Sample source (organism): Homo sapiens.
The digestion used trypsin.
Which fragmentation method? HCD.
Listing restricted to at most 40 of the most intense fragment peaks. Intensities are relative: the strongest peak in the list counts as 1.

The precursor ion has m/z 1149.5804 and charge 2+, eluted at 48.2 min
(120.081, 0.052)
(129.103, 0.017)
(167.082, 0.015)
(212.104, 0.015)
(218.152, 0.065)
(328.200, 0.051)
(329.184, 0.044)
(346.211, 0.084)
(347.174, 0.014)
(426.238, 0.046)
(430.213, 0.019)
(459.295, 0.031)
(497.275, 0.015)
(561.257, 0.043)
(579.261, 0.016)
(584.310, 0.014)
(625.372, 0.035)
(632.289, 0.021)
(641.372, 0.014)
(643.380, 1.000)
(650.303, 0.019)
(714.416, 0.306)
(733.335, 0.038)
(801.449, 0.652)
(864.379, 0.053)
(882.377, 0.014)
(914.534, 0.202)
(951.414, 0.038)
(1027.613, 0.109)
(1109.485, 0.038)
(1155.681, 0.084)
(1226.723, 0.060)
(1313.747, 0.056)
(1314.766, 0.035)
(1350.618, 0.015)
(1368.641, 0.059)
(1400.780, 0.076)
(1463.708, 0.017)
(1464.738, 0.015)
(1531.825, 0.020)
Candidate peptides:
  AFQTMATM[+15.9949]SSAQLISAPSLQAK, 99%
Modifications: oxidation on M8; Formula: C98H164N26O33S2; Theoretical neutral mass: 2297.1396 Da; Matched intensity: 90%; Bonds covered: 15 of 21; Protein match: Transcriptional enhancer factor TEF-4 (TEAD2, Q15562); Location: 128-149; Taxon: Homo sapiens; Observed mass: 2297.146 Da; Order taken from the database: A1-Q3, T4-M5, T7-M8, P17-S18, A21-K22
Labelled peaks:
  120.081 immonium F
  129.103 y1-18
  218.152 y2
  328.200 y3-18
  329.184 y3-17
  346.211 y3
  347.174 b3
  426.238 PSLQ internal
  430.213 b4-18
  459.295 y4
  497.275 PSLQA internal
  561.257 b5-18
  579.261 b5
  625.372 y6-18
  632.289 b6-18
  643.380 y6
  650.303 b6
  714.416 y7
  733.335 b7-18
  801.449 y8
  914.534 y9
  1027.613 y10
  1155.681 y11
  1226.723 y12
  1313.747 y13
  1400.780 y14